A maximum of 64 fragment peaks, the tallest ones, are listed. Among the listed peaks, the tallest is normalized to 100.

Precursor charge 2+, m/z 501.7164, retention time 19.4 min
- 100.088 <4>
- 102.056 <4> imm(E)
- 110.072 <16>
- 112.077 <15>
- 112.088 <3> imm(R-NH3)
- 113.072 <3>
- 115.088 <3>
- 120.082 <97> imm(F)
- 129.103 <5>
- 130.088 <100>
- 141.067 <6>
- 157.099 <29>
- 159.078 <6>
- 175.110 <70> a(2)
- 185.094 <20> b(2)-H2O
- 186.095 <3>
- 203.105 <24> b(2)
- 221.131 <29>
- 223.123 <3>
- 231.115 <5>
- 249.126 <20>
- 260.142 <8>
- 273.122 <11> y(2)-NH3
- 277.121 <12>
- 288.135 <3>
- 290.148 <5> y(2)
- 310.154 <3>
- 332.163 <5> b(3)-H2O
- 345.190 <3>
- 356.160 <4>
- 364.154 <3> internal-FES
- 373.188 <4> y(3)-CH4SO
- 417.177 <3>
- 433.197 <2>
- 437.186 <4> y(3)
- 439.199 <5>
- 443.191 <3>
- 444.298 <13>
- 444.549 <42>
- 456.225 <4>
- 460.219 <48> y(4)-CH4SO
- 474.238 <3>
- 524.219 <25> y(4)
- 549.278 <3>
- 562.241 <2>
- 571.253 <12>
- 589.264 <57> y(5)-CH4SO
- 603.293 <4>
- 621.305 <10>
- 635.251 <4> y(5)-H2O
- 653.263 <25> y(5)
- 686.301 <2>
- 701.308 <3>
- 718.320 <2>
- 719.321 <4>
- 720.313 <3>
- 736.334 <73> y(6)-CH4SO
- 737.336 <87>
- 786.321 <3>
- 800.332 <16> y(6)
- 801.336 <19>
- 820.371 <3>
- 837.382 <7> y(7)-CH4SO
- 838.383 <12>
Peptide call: TTFESM(ox)RD [near certain]
Modified residues: oxidation on M6; Mass error: +5.8 ppm; Backbone bonds with an ion: 5 of 7; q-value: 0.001; Source protein: Dihydrofolate reductase HdrA (hdrA, P15093); Residues whose order the peaks leave open: R7-D8

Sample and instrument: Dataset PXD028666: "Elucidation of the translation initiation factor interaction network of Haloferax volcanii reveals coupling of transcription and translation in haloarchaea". Taxon: Haloferax volcanii. Sample conditions: material: cytoplasmic extract, nickel affinity eluate; extract: His6-tag co-affinity isolation, tryptic digest. Proteolytic enzyme: trypsin. Mass spectrometer LTQ Orbitrap Velos, fragmentation HCD.